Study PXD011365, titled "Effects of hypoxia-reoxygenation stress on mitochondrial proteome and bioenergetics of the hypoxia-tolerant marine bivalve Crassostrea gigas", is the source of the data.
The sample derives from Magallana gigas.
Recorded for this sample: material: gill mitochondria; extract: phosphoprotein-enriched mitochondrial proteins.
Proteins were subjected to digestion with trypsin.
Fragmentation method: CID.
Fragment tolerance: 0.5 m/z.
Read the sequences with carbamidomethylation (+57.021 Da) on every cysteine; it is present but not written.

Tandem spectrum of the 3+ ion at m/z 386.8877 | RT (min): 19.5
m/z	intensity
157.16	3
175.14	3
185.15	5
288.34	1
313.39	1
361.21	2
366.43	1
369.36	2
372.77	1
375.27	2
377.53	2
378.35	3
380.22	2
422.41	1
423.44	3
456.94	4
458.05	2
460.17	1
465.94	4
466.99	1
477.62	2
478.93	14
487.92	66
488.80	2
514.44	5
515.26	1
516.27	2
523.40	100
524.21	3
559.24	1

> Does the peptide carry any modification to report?
No reportable modification.

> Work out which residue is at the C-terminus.
R = arginine.

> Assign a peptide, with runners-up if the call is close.
IAENSKEVIR (very strong)

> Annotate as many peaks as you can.
175.14 -> y1+ | 185.15 -> b2+ | 423.44 -> y7++ | 478.93 -> y8-H2O++ | 487.92 -> y8++ | 514.44 -> y9-H2O++ | 523.40 -> y9++

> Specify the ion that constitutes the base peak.
m/z 523.40 is labelled y9++, which refers to the last 9 residues (AENSKEVIR), charge 2+.

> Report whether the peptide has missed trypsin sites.
Yes: after K6 (1 in all).

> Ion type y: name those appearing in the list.
y1, y7, y8 and y9.